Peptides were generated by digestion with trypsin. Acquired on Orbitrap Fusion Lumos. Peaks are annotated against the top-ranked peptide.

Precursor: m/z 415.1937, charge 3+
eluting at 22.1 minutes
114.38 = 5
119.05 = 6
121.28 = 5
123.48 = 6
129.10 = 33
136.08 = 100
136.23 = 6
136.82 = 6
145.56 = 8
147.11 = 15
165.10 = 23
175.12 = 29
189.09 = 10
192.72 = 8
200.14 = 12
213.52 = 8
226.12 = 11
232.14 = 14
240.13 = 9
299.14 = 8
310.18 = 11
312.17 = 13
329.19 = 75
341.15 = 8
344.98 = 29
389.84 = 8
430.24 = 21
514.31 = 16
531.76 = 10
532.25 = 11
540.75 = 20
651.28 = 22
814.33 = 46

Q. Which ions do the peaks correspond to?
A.
  136.08 immonium Y
  165.10 y3++
  175.12 y1
  232.14 y2
  299.14 a2
  312.17 y3-NH3
  329.19 y3
  430.24 y4
  540.75 y9++
  814.33 b6

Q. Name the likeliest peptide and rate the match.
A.
1. YYRDTDTPGR (confident)

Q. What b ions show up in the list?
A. b6.